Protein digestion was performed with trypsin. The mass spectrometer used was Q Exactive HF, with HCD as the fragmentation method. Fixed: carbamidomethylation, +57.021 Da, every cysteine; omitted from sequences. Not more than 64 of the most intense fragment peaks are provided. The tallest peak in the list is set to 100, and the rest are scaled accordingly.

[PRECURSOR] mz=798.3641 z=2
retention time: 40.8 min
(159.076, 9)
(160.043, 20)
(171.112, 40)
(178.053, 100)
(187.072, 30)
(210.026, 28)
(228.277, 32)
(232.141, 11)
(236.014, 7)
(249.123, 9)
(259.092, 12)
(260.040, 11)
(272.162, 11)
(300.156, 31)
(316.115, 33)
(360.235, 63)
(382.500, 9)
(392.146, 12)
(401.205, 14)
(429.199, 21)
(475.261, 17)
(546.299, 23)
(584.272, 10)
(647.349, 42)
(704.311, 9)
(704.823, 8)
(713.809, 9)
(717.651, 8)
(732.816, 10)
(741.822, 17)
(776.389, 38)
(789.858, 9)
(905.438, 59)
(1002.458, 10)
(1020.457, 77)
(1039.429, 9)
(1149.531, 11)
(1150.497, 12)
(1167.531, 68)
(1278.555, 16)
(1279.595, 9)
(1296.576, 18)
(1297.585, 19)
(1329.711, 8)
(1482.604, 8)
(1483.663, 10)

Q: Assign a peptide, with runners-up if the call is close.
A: LGEEFDEETADGRK
ID confidence: high

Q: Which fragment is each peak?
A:
159.076  int GE-CO
171.112  b2
187.072  int GE
259.092  int EE
272.162  a3
300.156  b3
316.115  int GEE
360.235  y3
392.146  int EFD
401.205  a4
429.199  b4
475.261  y4
546.299  y5
584.272  y10++
647.349  y6
704.311  y12-H2O++
732.816  y13-H2O++
741.822  y13++
776.389  y7
789.858  prec-NH3++
905.438  y8
1002.458  y9-H2O
1020.457  y9
1149.531  y10-H2O
1150.497  y10-NH3
1167.531  y10
1278.555  y11-H2O
1296.576  y11
1297.585  y11 isotope

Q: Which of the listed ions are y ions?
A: y3, y4, y5, y6, y7, y8, y9, y10, y11 and y13.

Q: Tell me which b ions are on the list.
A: b2, b3 and b4.

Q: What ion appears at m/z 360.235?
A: The ion observed at m/z 360.235 is y3. It represents the last 3 residues (GRK), charge 1+.

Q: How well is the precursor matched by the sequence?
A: With a calculated m/z of 798.3628, the error comes to +1.6 ppm.